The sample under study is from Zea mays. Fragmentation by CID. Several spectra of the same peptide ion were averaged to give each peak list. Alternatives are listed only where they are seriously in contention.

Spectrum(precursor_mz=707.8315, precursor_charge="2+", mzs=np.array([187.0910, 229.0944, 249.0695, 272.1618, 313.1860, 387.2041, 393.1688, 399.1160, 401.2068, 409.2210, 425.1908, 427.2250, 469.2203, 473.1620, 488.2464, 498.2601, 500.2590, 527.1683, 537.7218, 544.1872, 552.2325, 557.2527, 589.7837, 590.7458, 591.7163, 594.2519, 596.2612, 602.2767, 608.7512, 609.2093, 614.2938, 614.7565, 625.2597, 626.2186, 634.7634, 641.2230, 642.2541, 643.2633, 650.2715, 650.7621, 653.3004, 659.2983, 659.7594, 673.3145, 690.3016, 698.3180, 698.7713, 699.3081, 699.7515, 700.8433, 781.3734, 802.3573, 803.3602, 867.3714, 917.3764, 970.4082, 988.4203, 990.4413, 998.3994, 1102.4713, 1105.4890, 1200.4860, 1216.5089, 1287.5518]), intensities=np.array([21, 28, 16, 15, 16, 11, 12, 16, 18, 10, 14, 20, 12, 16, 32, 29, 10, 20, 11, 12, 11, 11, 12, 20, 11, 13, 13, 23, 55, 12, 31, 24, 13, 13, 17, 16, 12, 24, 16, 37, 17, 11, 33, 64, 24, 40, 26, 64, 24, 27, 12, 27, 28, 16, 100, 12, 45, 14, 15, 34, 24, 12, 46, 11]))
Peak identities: 272.1618 y2 | 401.2068 y3 | 488.2464 y4 | 602.2767 y5 | 673.3145 y6 | 802.3573 y7 | 917.3764 y8 | 988.4203 y9 | 1102.4713 y10 | 1216.5089 y11 | 608.7512 y11²⁺ | 313.1860 b3 | 427.2250 b4 | 498.2601 b5 | 393.1688 y7-NH3²⁺ | 970.4082 y9-H2O | 409.2210 b4-H2O | 596.2612 b6-NH3 | 699.3081 parent-NH3²⁺ | 229.0944 NN internal
Candidate: VVNNADEANSEPR
Match confidence: 99%
Calculated monoisotopic mass: 1413.6484 Da; Cleavages seen: 10 of 12